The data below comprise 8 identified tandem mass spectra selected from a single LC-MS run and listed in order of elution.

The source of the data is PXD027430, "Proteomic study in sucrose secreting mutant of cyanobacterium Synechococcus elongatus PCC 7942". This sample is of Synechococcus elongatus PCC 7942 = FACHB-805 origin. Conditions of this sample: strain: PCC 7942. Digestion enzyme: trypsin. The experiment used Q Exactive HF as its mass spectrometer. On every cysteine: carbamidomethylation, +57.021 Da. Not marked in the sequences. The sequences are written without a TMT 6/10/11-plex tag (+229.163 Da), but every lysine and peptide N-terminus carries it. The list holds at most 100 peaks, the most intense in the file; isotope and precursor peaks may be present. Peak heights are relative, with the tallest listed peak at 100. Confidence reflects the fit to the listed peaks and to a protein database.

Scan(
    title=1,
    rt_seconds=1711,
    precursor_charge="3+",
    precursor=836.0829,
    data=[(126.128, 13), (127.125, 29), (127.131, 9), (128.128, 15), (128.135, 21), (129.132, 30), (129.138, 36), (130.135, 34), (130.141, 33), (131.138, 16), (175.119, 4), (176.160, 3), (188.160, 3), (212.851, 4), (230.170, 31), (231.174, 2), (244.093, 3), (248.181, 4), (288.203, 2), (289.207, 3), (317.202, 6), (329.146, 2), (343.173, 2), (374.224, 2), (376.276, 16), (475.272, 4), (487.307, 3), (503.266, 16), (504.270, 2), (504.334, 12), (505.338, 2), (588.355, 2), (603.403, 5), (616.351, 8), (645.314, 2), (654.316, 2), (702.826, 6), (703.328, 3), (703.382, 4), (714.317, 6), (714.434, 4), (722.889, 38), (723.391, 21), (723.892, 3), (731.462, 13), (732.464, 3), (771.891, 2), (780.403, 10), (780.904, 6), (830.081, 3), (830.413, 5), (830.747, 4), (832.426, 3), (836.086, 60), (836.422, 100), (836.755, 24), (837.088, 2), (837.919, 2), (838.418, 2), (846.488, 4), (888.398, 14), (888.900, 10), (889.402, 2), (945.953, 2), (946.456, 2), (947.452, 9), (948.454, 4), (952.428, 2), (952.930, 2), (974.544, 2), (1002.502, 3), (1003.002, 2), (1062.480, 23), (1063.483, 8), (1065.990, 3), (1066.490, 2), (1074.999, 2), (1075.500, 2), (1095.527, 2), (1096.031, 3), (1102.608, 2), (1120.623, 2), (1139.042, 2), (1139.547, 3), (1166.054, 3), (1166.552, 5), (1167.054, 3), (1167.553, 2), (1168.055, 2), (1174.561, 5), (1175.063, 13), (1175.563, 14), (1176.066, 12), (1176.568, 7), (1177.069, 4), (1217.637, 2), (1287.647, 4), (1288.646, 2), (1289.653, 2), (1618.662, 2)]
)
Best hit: SGEISEDDARDQQDQVQK
Assignment confidence: almost certain, 99%
Elemental formula: C96[13C]8H170N28[15N]2O41 | Calculated mass: 2505.2349 Da | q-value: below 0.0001
Identified fragments: y1 (376.276); y2 (504.334); y3 (603.403); y4 (731.462); y5 (846.488); y6 (974.544); y7 (1102.608); y8 (1217.637); y10++ (722.889); y11++ (780.403); y12++ (837.919); y14++ (945.953); y15++ (1002.502); y17++ (1095.527); b1 (317.202); b2 (374.224); b3 (503.266); b4 (616.351); b5 (703.382); b6 (832.426); b7 (947.452); b8 (1062.480); b10++ (645.314); b11++ (702.826); b14++ (888.398); b15++ (952.428); b17++ (1065.990); y2-NH3 (487.307); y4-NH3 (714.434); y11-NH3++ (771.891); a1 (289.207); a3 (475.272); a4 (588.355); precursor-H2O+++ (830.081); precursor-NH3+++ (830.413); precursor+++ (836.086); int. DQ (244.093); int. DAR (343.173); cleaved tag (230.170); reporter ion (126.128); reporter ion (127.125); reporter ion (127.131); reporter ion (128.128); reporter ion (128.135); reporter ion (129.132); reporter ion (129.138); reporter ion (130.135); reporter ion (130.141); reporter ion (131.138); cleaved tag isotope (231.174); b3 isotope (504.270); y2 isotope (505.338); b11++ isotope (703.328); y10++ isotope (723.391); y10++ 2nd isotope (723.892); y4 isotope (732.464); y11++ isotope (780.904); precursor-NH3+++ isotope (830.747); precursor+++ isotope (836.422); precursor+++ 2nd isotope (836.755); precursor+++ 3rd isotope (837.088); y12++ isotope (838.418); b14++ isotope (888.900); b14++ 2nd isotope (889.402); y14++ isotope (946.456); b7 isotope (948.454); b15++ isotope (952.930); y15++ isotope (1003.002); b8 isotope (1063.483); b17++ isotope (1066.490); y17++ isotope (1096.031)

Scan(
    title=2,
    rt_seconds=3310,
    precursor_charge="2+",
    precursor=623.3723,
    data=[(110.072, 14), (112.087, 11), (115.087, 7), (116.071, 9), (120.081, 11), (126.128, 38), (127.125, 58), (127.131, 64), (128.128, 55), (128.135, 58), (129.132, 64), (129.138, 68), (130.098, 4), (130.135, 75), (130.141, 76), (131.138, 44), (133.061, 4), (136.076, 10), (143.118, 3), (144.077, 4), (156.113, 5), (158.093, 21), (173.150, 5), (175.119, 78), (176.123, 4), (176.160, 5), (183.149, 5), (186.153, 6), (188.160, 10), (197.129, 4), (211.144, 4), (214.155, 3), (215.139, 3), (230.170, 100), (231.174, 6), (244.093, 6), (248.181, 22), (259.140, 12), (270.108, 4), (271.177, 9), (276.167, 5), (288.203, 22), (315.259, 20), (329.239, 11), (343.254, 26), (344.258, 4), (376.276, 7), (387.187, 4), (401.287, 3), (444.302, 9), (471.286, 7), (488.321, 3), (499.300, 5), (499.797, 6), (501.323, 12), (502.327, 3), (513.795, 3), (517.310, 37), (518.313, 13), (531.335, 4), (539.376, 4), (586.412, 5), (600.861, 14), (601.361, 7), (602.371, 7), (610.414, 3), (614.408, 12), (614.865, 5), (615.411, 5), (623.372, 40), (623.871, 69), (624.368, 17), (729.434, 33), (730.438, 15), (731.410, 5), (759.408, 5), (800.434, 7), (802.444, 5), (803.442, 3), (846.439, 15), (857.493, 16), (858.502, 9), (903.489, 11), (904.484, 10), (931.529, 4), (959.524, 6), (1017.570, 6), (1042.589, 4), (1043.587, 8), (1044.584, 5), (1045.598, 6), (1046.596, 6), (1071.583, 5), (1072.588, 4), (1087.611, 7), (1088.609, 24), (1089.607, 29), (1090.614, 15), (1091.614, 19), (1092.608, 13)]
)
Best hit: LTGLDQLTR
Assignment confidence: almost certain, 99%
Elemental formula: C51[13C]4H97N14[15N]O17 | Calculated mass: 1244.7291 Da | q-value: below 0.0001
Identified fragments: y1 (175.119); y2 (276.167); y4 (517.310); y7 (802.444); y8 (903.489); b1 (343.254); b2 (444.302); b3 (501.323); b4 (614.408); b5 (729.434); b6 (857.493); y1-NH3 (158.093); y2-NH3 (259.140); y4-H2O (499.300); a1 (315.259); a4 (586.412); precursor-NH3++ (614.865); precursor++ (623.372); int. TGLD (387.187); imm(R-NH3) (112.087); cleaved tag (230.170); reporter ion (126.128); reporter ion (127.125); reporter ion (127.131); reporter ion (128.128); reporter ion (128.135); reporter ion (129.132); reporter ion (129.138); reporter ion (130.135); reporter ion (130.141); reporter ion (131.138); y1 isotope (176.123); cleaved tag isotope (231.174); b1 isotope (344.258); b3 isotope (502.327); y4 isotope (518.313); b4 isotope (615.411); b5 isotope (730.438); y7 isotope (803.442); b6 isotope (858.502)

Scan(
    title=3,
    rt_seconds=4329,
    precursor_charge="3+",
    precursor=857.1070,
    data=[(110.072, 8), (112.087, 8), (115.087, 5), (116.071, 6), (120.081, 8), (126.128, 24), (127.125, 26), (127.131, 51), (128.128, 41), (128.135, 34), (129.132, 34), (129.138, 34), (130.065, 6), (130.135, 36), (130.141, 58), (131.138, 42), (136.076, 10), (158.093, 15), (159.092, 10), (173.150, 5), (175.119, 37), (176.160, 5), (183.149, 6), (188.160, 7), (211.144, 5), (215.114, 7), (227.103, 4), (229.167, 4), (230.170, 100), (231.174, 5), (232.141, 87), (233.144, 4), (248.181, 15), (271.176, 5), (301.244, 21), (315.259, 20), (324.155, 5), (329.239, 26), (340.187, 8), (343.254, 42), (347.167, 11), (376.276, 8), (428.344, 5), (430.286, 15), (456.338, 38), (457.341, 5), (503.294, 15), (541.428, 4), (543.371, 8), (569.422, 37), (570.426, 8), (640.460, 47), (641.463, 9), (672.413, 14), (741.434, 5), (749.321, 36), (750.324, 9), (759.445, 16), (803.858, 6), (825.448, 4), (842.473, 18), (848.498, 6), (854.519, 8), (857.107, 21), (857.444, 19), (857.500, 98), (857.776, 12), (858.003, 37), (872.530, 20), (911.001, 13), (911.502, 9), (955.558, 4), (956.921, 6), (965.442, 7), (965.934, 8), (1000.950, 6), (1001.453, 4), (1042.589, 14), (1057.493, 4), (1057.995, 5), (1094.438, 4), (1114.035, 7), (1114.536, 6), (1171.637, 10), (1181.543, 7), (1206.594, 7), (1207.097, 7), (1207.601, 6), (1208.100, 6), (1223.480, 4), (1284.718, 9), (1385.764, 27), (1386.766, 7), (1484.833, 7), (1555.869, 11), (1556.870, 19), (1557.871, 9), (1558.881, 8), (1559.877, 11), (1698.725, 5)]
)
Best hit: LLLAPPELNREETDWSEDGR
Assignment confidence: almost certain, 99%
Elemental formula: C109[13C]4H178N29[15N]O38 | Calculated mass: 2568.3023 Da | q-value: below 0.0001
Identified fragments: y1 (175.119); y2 (232.141); y3 (347.167); y6 (749.321); y9 (1094.438); y10 (1223.480); y13++ (803.858); y17++ (1000.950); y18++ (1057.493); y19++ (1114.035); b1 (343.254); b2 (456.338); b3 (569.422); b4 (640.460); b14++ (911.001); y1-NH3 (158.093); y2-NH3 (215.114); y16-NH3++ (956.921); a1 (315.259); a2 (428.344); a3 (541.428); precursor+++ (857.107); int. PE (227.103); int. PPE (324.155); int. PEL (340.187); imm(R-NH3) (112.087); imm(W) (159.092); cleaved tag (230.170); reporter ion (126.128); reporter ion (127.125); reporter ion (127.131); reporter ion (128.128); reporter ion (128.135); reporter ion (129.132); reporter ion (129.138); reporter ion (130.135); reporter ion (130.141); reporter ion (131.138); cleaved tag isotope (231.174); y2 isotope (233.144); b2 isotope (457.341); b3 isotope (570.426); b4 isotope (641.463); y6 isotope (750.324); precursor+++ isotope (857.444); precursor+++ 2nd isotope (857.776); b14++ isotope (911.502); y17++ isotope (1001.453); y18++ isotope (1057.995); y19++ isotope (1114.536)
Probably co-isolated: VTLESLPLESQLR (2+), giving b2 (430.286); y4 (503.294); b3 (543.371); b4 (672.413); b5 (759.445); y7 (842.473); b6 (872.530); y8 (955.558); y9 (1042.589); y10 (1171.637); y11 (1284.718); y12 (1385.764)

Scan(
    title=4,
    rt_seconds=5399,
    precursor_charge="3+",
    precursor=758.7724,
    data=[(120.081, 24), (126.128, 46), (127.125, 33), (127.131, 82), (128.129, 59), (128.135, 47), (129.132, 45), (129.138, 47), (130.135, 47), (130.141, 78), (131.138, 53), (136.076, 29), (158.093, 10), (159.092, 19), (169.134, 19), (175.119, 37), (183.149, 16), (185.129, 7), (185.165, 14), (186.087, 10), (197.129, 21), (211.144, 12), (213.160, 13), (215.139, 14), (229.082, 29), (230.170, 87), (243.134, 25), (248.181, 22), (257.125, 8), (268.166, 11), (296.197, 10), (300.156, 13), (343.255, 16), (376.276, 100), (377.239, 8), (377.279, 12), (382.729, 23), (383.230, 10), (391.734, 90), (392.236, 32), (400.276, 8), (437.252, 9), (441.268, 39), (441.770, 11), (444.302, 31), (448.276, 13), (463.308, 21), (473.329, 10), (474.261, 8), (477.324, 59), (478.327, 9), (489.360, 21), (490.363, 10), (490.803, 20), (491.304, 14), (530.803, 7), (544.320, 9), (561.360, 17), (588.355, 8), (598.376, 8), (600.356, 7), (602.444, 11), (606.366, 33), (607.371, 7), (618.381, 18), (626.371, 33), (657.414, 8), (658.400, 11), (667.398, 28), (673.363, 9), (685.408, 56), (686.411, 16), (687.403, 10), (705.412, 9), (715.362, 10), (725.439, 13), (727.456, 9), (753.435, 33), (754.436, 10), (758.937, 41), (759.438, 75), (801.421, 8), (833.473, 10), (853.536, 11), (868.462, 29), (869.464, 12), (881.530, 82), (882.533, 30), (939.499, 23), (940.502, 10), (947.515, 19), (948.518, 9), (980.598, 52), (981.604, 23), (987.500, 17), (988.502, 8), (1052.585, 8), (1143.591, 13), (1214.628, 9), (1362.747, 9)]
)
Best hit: ITPGSPVVIELADFETK
Assignment confidence: almost certain, 99%
Elemental formula: C99[13C]8H174N20[15N]2O31 | Calculated mass: 2273.2924 Da | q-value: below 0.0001
Identified fragments: y1 (376.276); y2 (477.324); y3 (606.366); y4 (753.435); y5 (868.462); y6 (939.499); y7 (1052.585); b1 (343.255); b2 (444.302); b4 (598.376); b5 (685.408); b7 (881.530); b8 (980.598); y3-H2O (588.355); b5-H2O (667.398); a5 (657.414); a7 (853.536); int. PVV (296.197); int. LAD (300.156); int. SPVV (383.230); int. VVIE (441.268); imm(F) (120.081); cleaved tag (230.170); reporter ion (126.128); reporter ion (127.125); reporter ion (127.131); reporter ion (128.129); reporter ion (128.135); reporter ion (129.132); reporter ion (129.138); reporter ion (130.135); reporter ion (130.141); reporter ion (131.138); y1 isotope (377.279); y2 isotope (478.327); y3 isotope (607.371); b5 isotope (686.411); y4 isotope (754.436); y5 isotope (869.464); b7 isotope (882.533); y6 isotope (940.502); b8 isotope (981.604)
Probably co-isolated: FALGSQNLAGVWQELQQR (3+), giving y1 (175.119); b2 (448.276); y4 (544.320); b3 (561.360); b4 (618.381); y5 (673.363); b5 (705.412); y6 (801.421); b6 (833.473); b7 (947.515); y7 (987.500); y9 (1143.591); y10 (1214.628)

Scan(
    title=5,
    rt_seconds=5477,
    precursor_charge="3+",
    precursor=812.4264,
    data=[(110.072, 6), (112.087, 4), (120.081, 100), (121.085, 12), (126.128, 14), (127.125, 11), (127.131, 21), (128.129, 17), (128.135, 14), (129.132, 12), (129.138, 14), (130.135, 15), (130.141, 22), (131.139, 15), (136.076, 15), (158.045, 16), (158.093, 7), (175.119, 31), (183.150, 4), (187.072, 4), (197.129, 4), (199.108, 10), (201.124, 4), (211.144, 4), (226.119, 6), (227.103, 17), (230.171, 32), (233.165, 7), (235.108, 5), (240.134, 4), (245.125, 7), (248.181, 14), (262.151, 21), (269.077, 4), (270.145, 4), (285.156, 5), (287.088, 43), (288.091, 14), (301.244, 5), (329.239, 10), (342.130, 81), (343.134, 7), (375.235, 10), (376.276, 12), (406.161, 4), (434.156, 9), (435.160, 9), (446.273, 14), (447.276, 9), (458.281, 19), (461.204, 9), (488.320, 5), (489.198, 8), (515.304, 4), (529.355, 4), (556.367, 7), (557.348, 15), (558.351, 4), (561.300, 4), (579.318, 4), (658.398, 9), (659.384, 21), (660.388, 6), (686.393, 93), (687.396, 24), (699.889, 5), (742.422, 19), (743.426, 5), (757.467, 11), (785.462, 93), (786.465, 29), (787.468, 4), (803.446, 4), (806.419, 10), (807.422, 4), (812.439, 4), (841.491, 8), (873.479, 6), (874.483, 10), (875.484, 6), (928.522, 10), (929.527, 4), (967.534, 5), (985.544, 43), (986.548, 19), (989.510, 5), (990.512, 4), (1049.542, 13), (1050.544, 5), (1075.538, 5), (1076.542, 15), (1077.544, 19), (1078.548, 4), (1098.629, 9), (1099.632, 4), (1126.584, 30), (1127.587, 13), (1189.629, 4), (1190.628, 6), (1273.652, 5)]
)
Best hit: VEVEVPEDFLGSVM(+15.99)GNLISR
Assignment confidence: almost certain, 99%
Elemental formula: C104[13C]4H176N25[15N]O35S | Calculated mass: 2434.2617 Da | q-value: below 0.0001
Identified fragments: y1 (175.119); y2 (262.151); y3 (375.235); y4 (488.320); y6 (659.384); y7 (806.419); y10 (1049.542); y18++ (989.510); b1 (329.239); b2 (458.281); b3 (557.348); b4 (686.393); b5 (785.462); b8 (1126.584); b9 (1273.652); y1-NH3 (158.093); y2-NH3 (245.125); y7-CH4SO (742.422); y8-CH4SO (841.491); y9-CH4SO (928.522); y10-CH4SO (985.544); y11-CH4SO (1098.629); a1 (301.244); a3 (529.355); a4 (658.398); a5 (757.467); int. VP (197.129); int. PE-CO (199.108); int. IS (201.124); int. PE (227.103); int. GNL (285.156); int. PED (342.130); int. PEDF (489.198); imm(R-NH3) (112.087); imm(F) (120.081); cleaved tag (230.171); reporter ion (126.128); reporter ion (127.125); reporter ion (127.131); reporter ion (128.129); reporter ion (128.135); reporter ion (129.132); reporter ion (129.138); reporter ion (130.135); reporter ion (130.141); reporter ion (131.139); imm(F) isotope (121.085); int. PED isotope (343.134); b3 isotope (558.351); y6 isotope (660.388); b4 isotope (687.396); y7-CH4SO isotope (743.426); b5 isotope (786.465); b5 2nd isotope (787.468); y7 isotope (807.422); y9-CH4SO isotope (929.527); y10-CH4SO isotope (986.548); y10 isotope (1050.544); y11-CH4SO isotope (1099.632); b8 isotope (1127.587)

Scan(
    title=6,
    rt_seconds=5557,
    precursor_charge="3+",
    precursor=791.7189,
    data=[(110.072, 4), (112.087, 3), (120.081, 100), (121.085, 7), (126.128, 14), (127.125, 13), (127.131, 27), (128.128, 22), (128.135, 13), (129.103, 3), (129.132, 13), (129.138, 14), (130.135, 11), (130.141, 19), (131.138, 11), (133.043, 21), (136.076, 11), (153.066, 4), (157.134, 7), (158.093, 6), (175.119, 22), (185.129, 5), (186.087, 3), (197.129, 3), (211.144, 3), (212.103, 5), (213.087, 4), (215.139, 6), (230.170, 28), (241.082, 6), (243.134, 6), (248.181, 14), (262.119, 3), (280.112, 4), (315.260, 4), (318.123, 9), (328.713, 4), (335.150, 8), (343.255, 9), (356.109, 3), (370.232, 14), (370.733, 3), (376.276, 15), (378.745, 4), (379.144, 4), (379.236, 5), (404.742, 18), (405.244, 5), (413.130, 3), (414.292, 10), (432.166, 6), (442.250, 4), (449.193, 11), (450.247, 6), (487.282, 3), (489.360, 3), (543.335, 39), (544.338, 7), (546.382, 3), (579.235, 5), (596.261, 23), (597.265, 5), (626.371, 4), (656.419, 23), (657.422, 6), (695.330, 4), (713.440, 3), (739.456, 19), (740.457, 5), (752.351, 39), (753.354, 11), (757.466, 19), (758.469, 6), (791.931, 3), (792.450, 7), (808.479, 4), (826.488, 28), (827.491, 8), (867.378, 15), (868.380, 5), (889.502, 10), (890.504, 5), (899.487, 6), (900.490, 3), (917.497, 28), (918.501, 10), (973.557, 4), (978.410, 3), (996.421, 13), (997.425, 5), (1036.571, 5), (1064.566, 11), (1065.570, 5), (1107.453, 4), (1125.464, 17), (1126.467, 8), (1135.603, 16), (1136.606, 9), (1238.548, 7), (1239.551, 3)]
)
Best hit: LAELTCFAIEEDGVFNCR
Assignment confidence: almost certain, 99%
Elemental formula: C100[13C]4H162N25[15N]O33S2 | Calculated mass: 2372.1344 Da | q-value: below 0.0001
Identified fragments: y1 (175.119); y2 (335.150); y3 (449.193); y4 (596.261); y5 (695.330); y6 (752.351); y7 (867.378); y8 (996.421); y9 (1125.464); y10 (1238.548); b1 (343.255); b2 (414.292); b3 (543.335); b4 (656.419); b5 (757.466); b6 (917.497); b7 (1064.566); b8 (1135.603); y1-NH3 (158.093); y2-NH3 (318.123); y3-NH3 (432.166); y4-NH3 (579.235); y8-H2O (978.410); y9-H2O (1107.453); b5-H2O (739.456); b6-H2O (899.487); a1 (315.260); a6 (889.502); a7 (1036.571); int. AI-CO (157.134); int. AI (185.129); int. LT-H2O (197.129); int. LT (215.139); int. EL (243.134); int. FN (262.119); int. CFA (379.144); imm(R-NH3) (112.087); imm(F) (120.081); imm(C(cam)) (133.043); cleaved tag (230.170); reporter ion (126.128); reporter ion (127.125); reporter ion (127.131); reporter ion (128.128); reporter ion (128.135); reporter ion (129.132); reporter ion (129.138); reporter ion (130.135); reporter ion (130.141); reporter ion (131.138); imm(F) isotope (121.085); b3 isotope (544.338); y4 isotope (597.265); b4 isotope (657.422); b5-H2O isotope (740.457); y6 isotope (753.354); b5 isotope (758.469); y7 isotope (868.380); a6 isotope (890.504); b6-H2O isotope (900.490); b6 isotope (918.501); y8 isotope (997.425); b7 isotope (1065.570); y9 isotope (1126.467); b8 isotope (1136.606); y10 isotope (1239.551)

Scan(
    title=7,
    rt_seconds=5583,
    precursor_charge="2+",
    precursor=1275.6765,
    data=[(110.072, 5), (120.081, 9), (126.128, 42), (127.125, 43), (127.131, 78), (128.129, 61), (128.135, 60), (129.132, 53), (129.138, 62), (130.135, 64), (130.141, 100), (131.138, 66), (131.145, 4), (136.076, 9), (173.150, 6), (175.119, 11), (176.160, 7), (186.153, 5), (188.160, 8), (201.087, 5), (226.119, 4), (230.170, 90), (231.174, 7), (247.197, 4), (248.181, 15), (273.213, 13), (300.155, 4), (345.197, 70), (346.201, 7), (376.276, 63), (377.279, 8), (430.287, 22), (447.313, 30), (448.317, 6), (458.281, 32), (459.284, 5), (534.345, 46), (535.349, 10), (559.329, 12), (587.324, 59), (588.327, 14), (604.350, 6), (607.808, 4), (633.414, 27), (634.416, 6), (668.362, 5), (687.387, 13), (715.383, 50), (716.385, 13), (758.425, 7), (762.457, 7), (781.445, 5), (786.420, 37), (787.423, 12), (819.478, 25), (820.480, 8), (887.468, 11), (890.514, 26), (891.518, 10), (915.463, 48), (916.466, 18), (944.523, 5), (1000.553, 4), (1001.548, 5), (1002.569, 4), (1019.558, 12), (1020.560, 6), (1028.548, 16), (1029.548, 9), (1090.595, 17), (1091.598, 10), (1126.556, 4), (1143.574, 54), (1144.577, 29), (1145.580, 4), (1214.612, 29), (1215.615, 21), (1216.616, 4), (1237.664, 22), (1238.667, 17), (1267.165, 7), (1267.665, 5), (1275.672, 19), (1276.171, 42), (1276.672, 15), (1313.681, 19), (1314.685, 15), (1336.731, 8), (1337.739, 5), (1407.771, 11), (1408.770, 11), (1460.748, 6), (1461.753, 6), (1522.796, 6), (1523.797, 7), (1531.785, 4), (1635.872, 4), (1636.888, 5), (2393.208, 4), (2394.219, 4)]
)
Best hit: DIEQAELDAVFAEAGEVSAK
Assignment confidence: almost certain, 99%
Elemental formula: C106[13C]8H182N24[15N]2O39 | Calculated mass: 2549.3267 Da | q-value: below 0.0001
Identified fragments: y1 (376.276); y2 (447.313); y3 (534.345); y4 (633.414); y5 (762.457); y6 (819.478); y7 (890.514); y8 (1019.558); y9 (1090.595); y10 (1237.664); y11 (1336.731); y12 (1407.771); y13 (1522.796); y14 (1635.872); b1 (345.197); b2 (458.281); b3 (587.324); b4 (715.383); b5 (786.420); b6 (915.463); b7 (1028.548); b8 (1143.574); b9 (1214.612); b10 (1313.681); b11 (1460.748); b12 (1531.785); y8-H2O (1001.548); b8-NH3 (1126.556); a2 (430.287); a3 (559.329); a4 (687.387); a5 (758.425); a6 (887.468); a7 (1000.553); precursor-NH3++ (1267.165); precursor++ (1275.672); int. AE (201.087); int. LDA (300.155); imm(F) (120.081); cleaved tag (230.170); reporter ion (126.128); reporter ion (127.125); reporter ion (127.131); reporter ion (128.129); reporter ion (128.135); reporter ion (129.132); reporter ion (129.138); reporter ion (130.135); reporter ion (130.141); reporter ion (131.138); reporter ion (131.145); cleaved tag isotope (231.174); b1 isotope (346.201); y1 isotope (377.279); y2 isotope (448.317); b2 isotope (459.284); y3 isotope (535.349); b3 isotope (588.327); y4 isotope (634.416); b4 isotope (716.385); b5 isotope (787.423); y6 isotope (820.480); y7 isotope (891.518); b6 isotope (916.466); y8 isotope (1020.560); b7 isotope (1029.548); y9 isotope (1091.598); b8 isotope (1144.577); b8 2nd isotope (1145.580); b9 isotope (1215.615); b9 2nd isotope (1216.616); y10 isotope (1238.667); precursor-NH3++ isotope (1267.665); precursor++ isotope (1276.171); precursor++ 2nd isotope (1276.672); b10 isotope (1314.685); y11 isotope (1337.739); y12 isotope (1408.770); b11 isotope (1461.753); y13 isotope (1523.797); y14 isotope (1636.888)

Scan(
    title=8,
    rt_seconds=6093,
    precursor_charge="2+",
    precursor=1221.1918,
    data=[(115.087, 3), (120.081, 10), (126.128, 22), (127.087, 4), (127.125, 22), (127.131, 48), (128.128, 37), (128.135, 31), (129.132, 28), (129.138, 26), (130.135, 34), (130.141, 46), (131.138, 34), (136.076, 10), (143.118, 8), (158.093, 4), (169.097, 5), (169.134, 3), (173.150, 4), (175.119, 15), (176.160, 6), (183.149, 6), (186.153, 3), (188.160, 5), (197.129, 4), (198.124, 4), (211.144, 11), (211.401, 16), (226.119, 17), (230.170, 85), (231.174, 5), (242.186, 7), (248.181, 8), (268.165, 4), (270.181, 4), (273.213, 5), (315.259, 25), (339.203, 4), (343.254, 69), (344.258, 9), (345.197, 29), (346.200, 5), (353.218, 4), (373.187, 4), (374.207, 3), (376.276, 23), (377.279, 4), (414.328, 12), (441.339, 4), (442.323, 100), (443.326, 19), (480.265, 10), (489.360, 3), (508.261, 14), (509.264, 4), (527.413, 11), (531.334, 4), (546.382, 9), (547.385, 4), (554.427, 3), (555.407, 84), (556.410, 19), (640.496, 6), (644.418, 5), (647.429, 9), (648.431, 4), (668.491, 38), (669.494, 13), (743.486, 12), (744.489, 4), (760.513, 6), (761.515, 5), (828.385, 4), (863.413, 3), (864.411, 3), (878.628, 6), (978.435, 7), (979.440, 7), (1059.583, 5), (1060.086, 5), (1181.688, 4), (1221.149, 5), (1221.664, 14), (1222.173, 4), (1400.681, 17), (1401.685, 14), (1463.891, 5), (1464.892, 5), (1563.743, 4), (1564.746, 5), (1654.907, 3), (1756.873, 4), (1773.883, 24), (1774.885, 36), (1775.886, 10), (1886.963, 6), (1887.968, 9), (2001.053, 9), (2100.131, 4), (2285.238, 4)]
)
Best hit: LVILPLYPQFSISTSGSSFR
Assignment confidence: almost certain, 99%
Elemental formula: C112[13C]4H182N25[15N]O31 | Calculated mass: 2440.3569 Da | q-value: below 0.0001
Identified fragments: y1 (175.119); y8 (828.385); y13 (1400.681); y14 (1563.743); y16 (1773.883); y17 (1886.963); b1 (343.254); b2 (442.323); b3 (555.407); b4 (668.491); b6 (878.628); y1-NH3 (158.093); a1 (315.259); a2 (414.328); a3 (527.413); a4 (640.496); int. LP-CO (183.149); int. PQ-CO (198.124); int. LP (211.144); int. PQ (226.119); int. PQF (373.187); int. PLY (374.207); imm(F) (120.081); imm(Y) (136.076); cleaved tag (230.170); reporter ion (126.128); reporter ion (127.125); reporter ion (127.131); reporter ion (128.128); reporter ion (128.135); reporter ion (129.132); reporter ion (129.138); reporter ion (130.135); reporter ion (130.141); reporter ion (131.138); cleaved tag isotope (231.174); b1 isotope (344.258); b2 isotope (443.326); b3 isotope (556.410); b4 isotope (669.494); y13 isotope (1401.685); y14 isotope (1564.746); y16 isotope (1774.885); y16 2nd isotope (1775.886); y17 isotope (1887.968)